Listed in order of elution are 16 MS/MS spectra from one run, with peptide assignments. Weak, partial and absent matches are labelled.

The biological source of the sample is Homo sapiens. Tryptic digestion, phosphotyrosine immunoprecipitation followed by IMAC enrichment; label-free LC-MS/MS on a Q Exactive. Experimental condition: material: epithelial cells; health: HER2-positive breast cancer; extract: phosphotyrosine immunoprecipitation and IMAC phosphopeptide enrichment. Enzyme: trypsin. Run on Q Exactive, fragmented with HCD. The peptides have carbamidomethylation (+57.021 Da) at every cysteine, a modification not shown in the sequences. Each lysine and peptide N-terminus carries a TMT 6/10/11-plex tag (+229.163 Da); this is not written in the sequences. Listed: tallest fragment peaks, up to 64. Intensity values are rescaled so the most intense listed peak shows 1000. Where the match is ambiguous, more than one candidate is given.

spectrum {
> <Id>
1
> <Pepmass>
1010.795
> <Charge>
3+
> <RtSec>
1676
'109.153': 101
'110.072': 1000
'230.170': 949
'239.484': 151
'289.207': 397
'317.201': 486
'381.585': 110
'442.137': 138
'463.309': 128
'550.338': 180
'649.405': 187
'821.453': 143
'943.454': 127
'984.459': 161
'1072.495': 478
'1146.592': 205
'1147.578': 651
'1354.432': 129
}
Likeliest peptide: SPPESESEPY(+79.97)TFSHPNNGDVSSK
Confidence: tentative
Runners-up: SPPESESEPYTFS(+79.97)HPNNGDVSSK (doubtful); SPPESESEPYT(+79.97)FSHPNNGDVSSK (doubtful)
Identified fragments for the first candidate: 463.309 [y_2] | 550.338 [y_3] | 649.405 [y_4] | 821.453 [y_6] | 1146.592 [y_9] | 317.201 [b_1] | 943.454 [b_7] | 1072.495 [b_8] | 289.207 [a_1] | 442.137 [int. PY(+79.97)T] | 110.072 [imm(H)] | 230.170 [whole tag]

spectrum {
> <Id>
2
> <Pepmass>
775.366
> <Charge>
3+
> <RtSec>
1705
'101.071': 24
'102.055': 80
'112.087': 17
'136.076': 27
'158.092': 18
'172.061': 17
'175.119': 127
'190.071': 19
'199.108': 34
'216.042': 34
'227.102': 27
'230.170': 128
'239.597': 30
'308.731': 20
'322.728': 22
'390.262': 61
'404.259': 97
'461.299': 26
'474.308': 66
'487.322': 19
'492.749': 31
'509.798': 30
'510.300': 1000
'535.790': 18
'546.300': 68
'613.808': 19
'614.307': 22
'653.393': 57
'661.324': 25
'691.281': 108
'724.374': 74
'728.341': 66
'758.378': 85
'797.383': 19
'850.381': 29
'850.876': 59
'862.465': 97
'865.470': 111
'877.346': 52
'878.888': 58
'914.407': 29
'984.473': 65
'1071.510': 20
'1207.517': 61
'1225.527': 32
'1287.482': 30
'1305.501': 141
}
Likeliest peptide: GKYPDPSEDADSSY(+79.97)VR
Confidence: leaning
Runners-up: GKYPDPSEDADS(+79.97)SYVR (doubtful); GKYPDPSEDADSS(+79.97)YVR (doubtful)
Identified fragments for the first candidate: 175.119 [y_1] | 691.281 [y_5] | 877.346 [y_7] | 1305.501 [y_11] | 322.728 [b_2(2+)] | 404.259 [b_3(2+)] | 510.300 [b_5(2+)] | 724.374 [b_9(2+)] | 158.092 [y_1-17] | 1287.482 [y_11-18] | 102.055 [imm(E)] | 112.087 [imm(R-17)] | 136.076 [imm(Y)] | 216.042 [imm(Y(ph))] | 230.170 [whole tag]

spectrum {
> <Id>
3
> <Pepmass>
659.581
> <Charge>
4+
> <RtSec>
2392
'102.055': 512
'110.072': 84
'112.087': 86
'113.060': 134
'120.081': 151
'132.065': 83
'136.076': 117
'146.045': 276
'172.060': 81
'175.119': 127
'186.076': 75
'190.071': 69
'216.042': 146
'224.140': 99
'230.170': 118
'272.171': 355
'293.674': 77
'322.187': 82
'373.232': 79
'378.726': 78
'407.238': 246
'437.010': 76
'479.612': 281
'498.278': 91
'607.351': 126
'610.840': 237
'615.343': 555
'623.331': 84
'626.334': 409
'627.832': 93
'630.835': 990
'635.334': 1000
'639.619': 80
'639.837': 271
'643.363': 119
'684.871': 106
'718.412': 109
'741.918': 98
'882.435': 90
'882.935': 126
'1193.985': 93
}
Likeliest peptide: LS(+79.97)SARPGGLGSSSLY(+79.97)GLGASRPR
Confidence: doubtful
Runners-up: LSS(+79.97)ARPGGLGSSSLY(+79.97)GLGASRPR (doubtful); LS(+79.97)SARPGGLGSSS(+79.97)LYGLGASRPR (doubtful); LS(+79.97)SARPGGLGSS(+79.97)SLYGLGASRPR (doubtful)
Identified fragments for the first candidate: 175.119 [y_1] | 272.171 [y_2] | 293.674 [y_5(2+)] | 643.363 [y_6] | 322.187 [y_6(2+)] | 378.726 [y_7(2+)] | 407.238 [y_8(2+)] | 498.278 [y_4-17] | 626.334 [y_6-17] | 684.871 [b_13-98(2+)] | 112.087 [imm(R-17)] | 136.076 [imm(Y)] | 216.042 [imm(Y(ph))] | 230.170 [whole tag]

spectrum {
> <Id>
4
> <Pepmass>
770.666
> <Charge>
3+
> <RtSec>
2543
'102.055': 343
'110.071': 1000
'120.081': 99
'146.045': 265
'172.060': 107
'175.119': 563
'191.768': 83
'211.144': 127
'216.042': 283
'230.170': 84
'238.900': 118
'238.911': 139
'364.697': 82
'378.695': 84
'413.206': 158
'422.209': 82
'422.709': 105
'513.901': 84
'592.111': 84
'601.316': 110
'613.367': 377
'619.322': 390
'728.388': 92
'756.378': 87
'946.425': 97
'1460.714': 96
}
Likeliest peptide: SQSSHSY(+79.97)DDS(+79.97)TLPLIDR
Confidence: doubtful
Runners-up: SQSSHS(+79.97)YDDS(+79.97)TLPLIDR (doubtful); SQSSHSY(+79.97)DDST(+79.97)LPLIDR (doubtful); SQSSHS(+79.97)Y(+79.97)DDSTLPLIDR (doubtful)
Identified fragments for the first candidate: 175.119 [y_1] | 613.367 [y_5] | 619.322 [b_4] | 756.378 [b_5] | 378.695 [b_5(2+)] | 422.209 [b_6(2+)] | 601.316 [b_4-18] | 413.206 [b_6-18(2+)] | 728.388 [a_5] | 211.144 [int. LP] | 110.071 [imm(H)] | 216.042 [imm(Y(ph))] | 230.170 [whole tag]

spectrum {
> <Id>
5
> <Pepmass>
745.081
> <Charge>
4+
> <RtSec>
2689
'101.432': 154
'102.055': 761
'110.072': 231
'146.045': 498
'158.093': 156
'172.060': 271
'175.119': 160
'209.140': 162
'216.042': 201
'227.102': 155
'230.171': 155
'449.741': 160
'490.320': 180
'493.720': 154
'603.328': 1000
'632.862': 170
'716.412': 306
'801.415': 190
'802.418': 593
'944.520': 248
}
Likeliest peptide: TASNIIDVSAADSQGMEQHEY(+79.97)MDR
Confidence: tentative
Identified fragments: 175.119 [y_1] | 603.328 [b_4] | 716.412 [b_5] | 944.520 [b_7] | 158.093 [y_1-17] | 102.055 [imm(E)] | 110.072 [imm(H)] | 216.042 [imm(Y(ph))] | 230.171 [whole tag]

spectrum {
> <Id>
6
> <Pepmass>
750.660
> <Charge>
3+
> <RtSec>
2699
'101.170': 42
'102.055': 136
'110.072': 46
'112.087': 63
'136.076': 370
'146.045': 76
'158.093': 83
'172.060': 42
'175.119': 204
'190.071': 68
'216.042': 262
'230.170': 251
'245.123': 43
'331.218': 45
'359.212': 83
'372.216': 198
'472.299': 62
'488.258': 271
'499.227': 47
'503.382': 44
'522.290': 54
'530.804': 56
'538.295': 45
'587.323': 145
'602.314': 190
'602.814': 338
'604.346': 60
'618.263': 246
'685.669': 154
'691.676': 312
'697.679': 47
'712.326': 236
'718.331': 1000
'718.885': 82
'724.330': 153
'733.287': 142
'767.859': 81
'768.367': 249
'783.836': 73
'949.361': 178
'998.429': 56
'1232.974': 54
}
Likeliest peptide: ELDRYS(+79.97)LDSEDLY(+79.97)SR
Confidence: confident
Identified fragments: 175.119 [y_1] | 618.263 [y_4] | 733.287 [y_5] | 949.361 [y_7] | 359.212 [b_1] | 472.299 [b_2] | 587.323 [b_3] | 372.216 [b_4(2+)] | 158.093 [y_1-17] | 245.123 [y_2-17] | 488.258 [b_6-98(2+)] | 602.314 [b_8-98(2+)] | 767.859 [b_11-98(2+)] | 331.218 [a_1] | 102.055 [imm(E)] | 112.087 [imm(R-17)] | 136.076 [imm(Y)] | 216.042 [imm(Y(ph))] | 230.170 [whole tag]

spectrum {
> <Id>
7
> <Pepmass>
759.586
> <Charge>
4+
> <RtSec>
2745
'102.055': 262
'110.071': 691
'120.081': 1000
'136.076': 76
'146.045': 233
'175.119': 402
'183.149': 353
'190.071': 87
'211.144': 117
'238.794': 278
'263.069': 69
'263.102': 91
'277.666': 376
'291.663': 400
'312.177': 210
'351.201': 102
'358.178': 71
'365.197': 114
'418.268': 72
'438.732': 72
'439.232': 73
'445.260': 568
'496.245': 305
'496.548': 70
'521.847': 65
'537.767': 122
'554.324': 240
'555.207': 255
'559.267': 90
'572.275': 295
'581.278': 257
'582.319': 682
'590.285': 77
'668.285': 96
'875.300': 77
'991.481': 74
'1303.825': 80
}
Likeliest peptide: SQHFFDTSVPLM(+15.99)DDGDDNTLY(+79.97)HR
Confidence: fairly confident
Identified fragments: 175.119 [y_1] | 312.177 [y_2] | 555.207 [y_3] | 668.285 [y_4] | 445.260 [b_2] | 582.319 [b_3] | 291.663 [b_3(2+)] | 365.197 [b_4(2+)] | 438.732 [b_5(2+)] | 991.481 [b_6] | 496.245 [b_6(2+)] | 590.285 [b_8(2+)] | 537.767 [b_7-18(2+)] | 581.278 [b_8-18(2+)] | 554.324 [a_3] | 183.149 [int. PL-28] | 211.144 [int. PL] | 263.069 [int. M(+15.99)D] | 263.102 [int. FD] | 358.178 [int. PLM(+15.99)] | 110.071 [imm(H)] | 120.081 [imm(F)] | 136.076 [imm(Y)] | 439.232 [b_5(2+) iso1]

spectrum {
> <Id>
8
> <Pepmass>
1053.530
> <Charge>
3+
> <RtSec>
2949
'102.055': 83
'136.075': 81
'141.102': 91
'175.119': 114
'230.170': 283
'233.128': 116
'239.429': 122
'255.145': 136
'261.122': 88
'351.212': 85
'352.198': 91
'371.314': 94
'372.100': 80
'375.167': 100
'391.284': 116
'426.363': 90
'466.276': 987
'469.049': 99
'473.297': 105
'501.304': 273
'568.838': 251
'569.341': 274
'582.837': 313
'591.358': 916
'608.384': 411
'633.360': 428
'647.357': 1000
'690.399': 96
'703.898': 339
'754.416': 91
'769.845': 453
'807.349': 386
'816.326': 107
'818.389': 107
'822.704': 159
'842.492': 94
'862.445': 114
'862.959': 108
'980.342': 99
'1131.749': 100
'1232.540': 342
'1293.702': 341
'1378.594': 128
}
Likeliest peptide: VKEEGYELPYNPATDDY(+79.97)AVPPPR
Confidence: fairly confident
Identified fragments: 175.119 [y_1] | 466.276 [y_4] | 1378.594 [y_12] | 501.304 [b_5(2+)] | 582.837 [b_6(2+)] | 1293.702 [b_7] | 647.357 [b_7(2+)] | 703.898 [b_8(2+)] | 255.145 [y_2-17] | 351.212 [y_3-18] | 352.198 [y_3-17] | 375.167 [int. PYN] | 102.055 [imm(E)] | 136.075 [imm(Y)] | 230.170 [whole tag]

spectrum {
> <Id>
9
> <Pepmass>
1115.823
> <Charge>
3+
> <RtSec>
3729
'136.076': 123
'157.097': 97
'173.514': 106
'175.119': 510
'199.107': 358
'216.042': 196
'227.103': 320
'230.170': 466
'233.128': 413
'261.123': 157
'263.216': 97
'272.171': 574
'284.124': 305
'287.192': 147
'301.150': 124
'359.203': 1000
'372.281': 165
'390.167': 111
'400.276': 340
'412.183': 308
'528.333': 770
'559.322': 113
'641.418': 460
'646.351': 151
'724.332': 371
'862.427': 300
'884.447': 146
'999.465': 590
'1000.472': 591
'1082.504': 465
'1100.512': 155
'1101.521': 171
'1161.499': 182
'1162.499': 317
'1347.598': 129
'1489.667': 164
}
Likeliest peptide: GIQLY(+79.97)DTPYEPEGQSVDS(+79.97)DSESTVSPR
Confidence: fairly confident
Runners-up: GIQLY(+79.97)DTPYEPEGQS(+79.97)VDSDSESTVSPR (doubtful)
Identified fragments for the first candidate: 175.119 [y_1] | 272.171 [y_2] | 359.203 [y_3] | 559.322 [y_5] | 646.351 [y_6] | 862.427 [y_8] | 287.192 [b_1] | 400.276 [b_2] | 528.333 [b_3] | 641.418 [b_4] | 884.447 [b_5] | 999.465 [b_6] | 1100.512 [b_7] | 1489.667 [b_10] | 1161.499 [y_11-98] | 1347.598 [y_13-98] | 1082.504 [b_7-18] | 372.281 [a_2] | 199.107 [int. TP] | 227.103 [int. EP] | 233.128 [int. PY-28] | 261.123 [int. PY] | 284.124 [int. PEG] | 390.167 [int. PYE] | 412.183 [int. PEGQ] | 136.076 [imm(Y)] | 216.042 [imm(Y(ph))] | 230.170 [whole tag] | 1000.472 [b_6 iso1] | 1101.521 [b_7 iso1]

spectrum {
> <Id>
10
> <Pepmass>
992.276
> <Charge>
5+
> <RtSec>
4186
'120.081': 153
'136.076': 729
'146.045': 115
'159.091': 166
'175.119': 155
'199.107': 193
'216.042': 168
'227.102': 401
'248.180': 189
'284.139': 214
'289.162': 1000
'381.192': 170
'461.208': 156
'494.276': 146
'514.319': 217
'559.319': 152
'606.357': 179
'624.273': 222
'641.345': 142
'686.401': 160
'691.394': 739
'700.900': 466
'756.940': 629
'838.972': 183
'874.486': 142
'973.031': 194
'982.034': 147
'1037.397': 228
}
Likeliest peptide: KHTTTPSTSLYATNPPWIFTQEAPEEGTGGFDGIY(+79.97)YGDNR
Confidence: tentative
Runners-up: KHTTTPSTSLYATNPPWIFTQEAPEEGTGGFDGIYY(+79.97)GDNR (doubtful)
Identified fragments for the first candidate: 175.119 [y_1] | 289.162 [y_2] | 461.208 [y_4] | 624.273 [y_5] | 514.319 [b_5(2+)] | 606.357 [b_7(2+)] | 756.940 [b_10(2+)] | 559.319 [b_11(3+)] | 691.394 [b_9-18(2+)] | 973.031 [b_14-17(2+)] | 199.107 [int. TP] | 227.102 [int. PE] | 284.139 [int. PW] | 381.192 [int. PPW] | 494.276 [int. PPWI] | 641.345 [int. PPWIF] | 120.081 [imm(F)] | 136.076 [imm(Y)] | 159.091 [imm(W)] | 216.042 [imm(Y(ph))]

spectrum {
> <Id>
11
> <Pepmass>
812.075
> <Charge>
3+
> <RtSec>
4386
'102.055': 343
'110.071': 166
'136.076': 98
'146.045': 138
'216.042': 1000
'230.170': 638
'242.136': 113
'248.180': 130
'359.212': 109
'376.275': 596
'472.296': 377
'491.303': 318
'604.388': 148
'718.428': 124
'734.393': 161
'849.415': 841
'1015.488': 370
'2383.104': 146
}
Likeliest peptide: ELFDDPSY(+79.97)VNVQNLDK
Confidence: leaning
Runners-up: ELFDDPS(+79.97)YVNVQNLDK (doubtful)
Identified fragments for the first candidate: 376.275 [y_1] | 491.303 [y_2] | 604.388 [y_3] | 718.428 [y_4] | 359.212 [b_1] | 472.296 [b_2] | 734.393 [b_4] | 849.415 [b_5] | 1015.488 [b_7-18] | 102.055 [imm(E)] | 136.076 [imm(Y)] | 216.042 [imm(Y(ph))] | 230.170 [whole tag]

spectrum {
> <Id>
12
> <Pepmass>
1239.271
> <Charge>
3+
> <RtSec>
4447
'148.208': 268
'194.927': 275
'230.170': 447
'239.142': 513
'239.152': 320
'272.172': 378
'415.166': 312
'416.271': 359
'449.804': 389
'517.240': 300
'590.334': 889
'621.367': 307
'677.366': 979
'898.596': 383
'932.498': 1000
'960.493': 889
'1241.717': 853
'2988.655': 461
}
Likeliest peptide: SVSSSPWLPQDGFDPSDY(+79.97)AEPMDAVVKPR
Confidence: tentative
Runners-up: SVSSSPWLPQDGFDPS(+79.97)DYAEPMDAVVKPR (doubtful)
Identified fragments for the first candidate: 272.172 [y_2] | 898.596 [y_6] | 449.804 [y_6(2+)] | 1241.717 [y_9] | 621.367 [y_9(2+)] | 416.271 [b_2] | 590.334 [b_4] | 677.366 [b_5] | 960.493 [b_7] | 932.498 [a_7] | 415.166 [int. PMDA] | 230.170 [whole tag]

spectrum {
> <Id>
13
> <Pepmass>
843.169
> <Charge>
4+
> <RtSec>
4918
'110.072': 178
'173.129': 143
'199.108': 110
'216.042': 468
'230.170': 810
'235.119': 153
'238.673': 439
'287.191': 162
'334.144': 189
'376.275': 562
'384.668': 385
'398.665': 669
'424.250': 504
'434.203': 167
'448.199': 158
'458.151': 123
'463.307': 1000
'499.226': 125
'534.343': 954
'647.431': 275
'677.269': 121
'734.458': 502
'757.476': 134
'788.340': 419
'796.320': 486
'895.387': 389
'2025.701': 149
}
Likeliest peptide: GHY(+79.97)EVTGSDDETGKLQGS(+79.97)GVSLASK
Confidence: doubtful
Runners-up: GHY(+79.97)EVTGS(+79.97)DDETGKLQGSGVSLASK (doubtful); GHY(+79.97)EVT(+79.97)GSDDETGKLQGSGVSLASK (doubtful); GHY(+79.97)EVTGSDDET(+79.97)GKLQGSGVSLASK (doubtful)
Identified fragments for the first candidate: 376.275 [y_1] | 463.307 [y_2] | 534.343 [y_3] | 647.431 [y_4] | 734.458 [y_5] | 287.191 [b_1] | 424.250 [b_2] | 334.144 [b_3(2+)] | 796.320 [b_4] | 398.665 [b_4(2+)] | 895.387 [b_5] | 448.199 [b_5(2+)] | 110.072 [imm(H)] | 216.042 [imm(Y(ph))] | 230.170 [whole tag]

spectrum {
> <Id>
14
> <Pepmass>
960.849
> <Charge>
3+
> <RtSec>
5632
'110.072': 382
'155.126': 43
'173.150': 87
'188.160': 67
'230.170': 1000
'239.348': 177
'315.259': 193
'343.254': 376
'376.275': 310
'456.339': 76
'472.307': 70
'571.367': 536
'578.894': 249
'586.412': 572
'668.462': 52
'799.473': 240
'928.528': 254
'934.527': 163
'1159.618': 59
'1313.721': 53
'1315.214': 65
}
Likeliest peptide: LLDIDETEY(+79.97)HADGGKVPIK
Confidence: leaning
Runners-up: LLDIDET(+79.97)EYHADGGKVPIK (doubtful)
Identified fragments for the first candidate: 376.275 [y_1] | 586.412 [y_3] | 578.894 [y_7(2+)] | 343.254 [b_1] | 456.339 [b_2] | 571.367 [b_3] | 799.473 [b_5] | 928.528 [b_6] | 315.259 [a_1] | 472.307 [int. GGK] | 110.072 [imm(H)] | 230.170 [whole tag]

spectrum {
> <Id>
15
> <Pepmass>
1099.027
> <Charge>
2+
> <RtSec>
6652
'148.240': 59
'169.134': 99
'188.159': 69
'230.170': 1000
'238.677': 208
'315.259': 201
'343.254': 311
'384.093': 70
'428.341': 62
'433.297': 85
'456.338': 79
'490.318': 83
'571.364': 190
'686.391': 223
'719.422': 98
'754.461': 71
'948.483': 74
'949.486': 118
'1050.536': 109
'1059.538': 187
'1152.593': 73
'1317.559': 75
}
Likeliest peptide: LLDDFDGTY(+79.97)ETQGGK
Confidence: leaning
Runners-up: LLDDFDGT(+79.97)YETQGGK (doubtful)
Identified fragments for the first candidate: 433.297 [y_2] | 490.318 [y_3] | 719.422 [y_5] | 343.254 [b_1] | 456.338 [b_2] | 571.364 [b_3] | 686.391 [b_4] | 948.483 [b_6] | 315.259 [a_1] | 428.341 [a_2] | 230.170 [whole tag]

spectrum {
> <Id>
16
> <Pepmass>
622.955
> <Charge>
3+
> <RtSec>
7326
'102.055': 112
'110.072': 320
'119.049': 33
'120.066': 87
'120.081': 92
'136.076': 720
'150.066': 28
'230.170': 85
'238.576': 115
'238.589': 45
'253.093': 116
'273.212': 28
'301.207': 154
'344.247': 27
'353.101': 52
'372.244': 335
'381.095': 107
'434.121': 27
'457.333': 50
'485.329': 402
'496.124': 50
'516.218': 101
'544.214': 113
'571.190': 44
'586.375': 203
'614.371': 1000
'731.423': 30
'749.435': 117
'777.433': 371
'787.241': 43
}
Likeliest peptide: AALEYLGSFDHY(+79.97)AT
Confidence: fairly confident
Runners-up: AALEYLGS(+79.97)FDHYAT (doubtful)
Identified fragments for the first candidate: 120.066 [y_1] | 571.190 [y_4] | 301.207 [b_1] | 372.244 [b_2] | 485.329 [b_3] | 614.371 [b_4] | 777.433 [b_5] | 102.055 [y_1-18] | 273.212 [a_1] | 344.247 [a_2] | 457.333 [a_3] | 586.375 [a_4] | 749.435 [a_5] | 253.093 [int. DH] | 353.101 [int. HY(+79.97)-28] | 381.095 [int. HY(+79.97)] | 496.124 [int. DHY(+79.97)] | 110.072 [imm(H)] | 120.081 [imm(F)] | 136.076 [imm(Y)] | 230.170 [whole tag]